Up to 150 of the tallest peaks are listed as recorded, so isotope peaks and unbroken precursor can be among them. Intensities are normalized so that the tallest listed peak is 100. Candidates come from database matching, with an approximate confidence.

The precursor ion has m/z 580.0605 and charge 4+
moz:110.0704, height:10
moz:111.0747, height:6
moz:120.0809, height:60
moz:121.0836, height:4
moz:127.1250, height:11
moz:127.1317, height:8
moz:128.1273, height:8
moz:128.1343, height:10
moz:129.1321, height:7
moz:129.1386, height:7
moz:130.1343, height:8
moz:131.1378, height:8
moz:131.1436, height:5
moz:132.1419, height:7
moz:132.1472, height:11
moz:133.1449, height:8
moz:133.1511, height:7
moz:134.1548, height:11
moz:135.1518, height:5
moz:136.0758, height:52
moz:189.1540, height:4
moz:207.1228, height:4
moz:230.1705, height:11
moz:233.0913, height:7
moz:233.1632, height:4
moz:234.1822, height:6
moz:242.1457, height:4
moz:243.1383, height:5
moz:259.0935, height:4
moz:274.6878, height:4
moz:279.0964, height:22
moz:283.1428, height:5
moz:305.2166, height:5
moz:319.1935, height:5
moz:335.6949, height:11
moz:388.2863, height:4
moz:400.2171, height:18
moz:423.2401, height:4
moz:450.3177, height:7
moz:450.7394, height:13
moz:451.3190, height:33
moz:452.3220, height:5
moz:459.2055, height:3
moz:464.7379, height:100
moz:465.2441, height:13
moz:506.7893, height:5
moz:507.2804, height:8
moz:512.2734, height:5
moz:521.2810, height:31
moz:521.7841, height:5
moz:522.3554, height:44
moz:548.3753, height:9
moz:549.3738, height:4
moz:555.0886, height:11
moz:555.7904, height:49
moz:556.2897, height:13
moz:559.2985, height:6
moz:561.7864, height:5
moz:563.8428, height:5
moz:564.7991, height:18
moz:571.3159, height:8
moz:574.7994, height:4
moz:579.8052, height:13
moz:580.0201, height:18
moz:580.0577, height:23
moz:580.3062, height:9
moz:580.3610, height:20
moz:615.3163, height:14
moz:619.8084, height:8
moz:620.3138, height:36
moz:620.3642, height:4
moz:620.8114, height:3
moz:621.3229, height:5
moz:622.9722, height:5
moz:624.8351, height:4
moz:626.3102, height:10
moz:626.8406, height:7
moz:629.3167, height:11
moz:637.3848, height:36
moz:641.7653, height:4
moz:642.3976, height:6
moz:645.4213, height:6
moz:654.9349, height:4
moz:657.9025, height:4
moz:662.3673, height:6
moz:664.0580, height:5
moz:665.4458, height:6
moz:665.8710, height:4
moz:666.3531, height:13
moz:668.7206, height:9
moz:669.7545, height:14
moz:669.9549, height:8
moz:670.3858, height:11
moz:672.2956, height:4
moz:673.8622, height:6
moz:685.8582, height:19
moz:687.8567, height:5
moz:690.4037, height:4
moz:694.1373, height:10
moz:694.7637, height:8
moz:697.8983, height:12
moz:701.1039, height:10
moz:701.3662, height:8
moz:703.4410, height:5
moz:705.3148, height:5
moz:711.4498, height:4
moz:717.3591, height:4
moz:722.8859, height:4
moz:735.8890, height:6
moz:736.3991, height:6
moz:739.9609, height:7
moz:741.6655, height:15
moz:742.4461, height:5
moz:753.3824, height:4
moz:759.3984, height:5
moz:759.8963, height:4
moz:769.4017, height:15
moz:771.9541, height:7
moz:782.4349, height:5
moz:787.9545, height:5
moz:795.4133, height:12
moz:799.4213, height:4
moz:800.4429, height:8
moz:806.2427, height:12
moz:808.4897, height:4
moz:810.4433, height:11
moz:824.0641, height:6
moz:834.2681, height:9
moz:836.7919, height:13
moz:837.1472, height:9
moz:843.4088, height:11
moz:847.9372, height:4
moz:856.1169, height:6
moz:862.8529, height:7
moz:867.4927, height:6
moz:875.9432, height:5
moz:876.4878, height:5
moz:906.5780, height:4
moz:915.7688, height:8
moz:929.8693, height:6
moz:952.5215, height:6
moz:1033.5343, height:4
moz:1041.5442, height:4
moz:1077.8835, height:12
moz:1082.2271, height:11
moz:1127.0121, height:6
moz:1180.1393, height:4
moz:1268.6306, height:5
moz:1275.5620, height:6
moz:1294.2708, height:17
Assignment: [TMTpro]-EHVEEISELFYDAK[TMTpro] [high]
Modifications: a TMTpro tag on the N-terminus and a TMTpro tag on K14
Elemental formula: C93[13C]14H163N19[15N]4O33
Mass error: -0.2 ppm
Bond coverage: 12 of 13
Protein match: RuvB-like 1 (RUVBL1, Q9Y265)
Protein positions: 428-441
Taxon: Homo sapiens
Precursor neutral mass: 2316.213 Da
Stretches of unproven order: E1-H2
Marked peaks: 110.0704: H immonium | 120.0809: F immonium | 121.0836: F immonium 13C | 127.1250: tag reporter | 127.1317: tag reporter | 128.1273: tag reporter | 128.1343: tag reporter | 129.1321: tag reporter | 129.1386: tag reporter | 130.1343: tag reporter | 131.1378: tag reporter | 131.1436: tag reporter | 132.1419: tag reporter | 132.1472: tag reporter | 133.1449: tag reporter | 133.1511: tag reporter | 134.1548: tag reporter | 135.1518: tag reporter | 136.0758: Y immonium | 259.0935: internal-EE | 279.0964: internal-YD | 305.2166: cleaved tag | 319.1935: y3(2+) | 335.6949: b3(2+) | 400.2171: b4(2+) | 451.3190: y1 | 452.3220: y1 13C | 459.2055: internal-EEIS | 464.7379: b5(2+) | 465.2441: b5(2+) 13C | 512.2734: b6-H2O(2+) | 521.2810: b6(2+) | 521.7841: b6(2+) 13C | 522.3554: y2 | 555.7904: b7-H2O(2+) | 556.2897: b7-H2O(2+) 13C | 564.7991: b7(2+) | 571.3159: b2 | 580.0577: precursor(4+) | 580.3062: precursor(4+) 13C | 620.3138: b8-H2O(2+) | 620.3642: y3-NH3 | 620.8114: b8-H2O(2+) 13C | 629.3167: b8(2+) | 637.3848: y3 | 642.3976: a3 | 670.3858: b3 | 685.8582: b9(2+) | 759.3984: b10(2+) | 759.8963: b10(2+) 13C | 782.4349: y4-H2O | 799.4213: b4 | 800.4429: y4 | 1041.5442: b6

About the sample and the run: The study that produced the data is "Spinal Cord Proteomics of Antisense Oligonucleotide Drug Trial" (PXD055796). Taxon: Homo sapiens. The protease here was trypsin. These are HCD spectra acquired on Orbitrap Astral.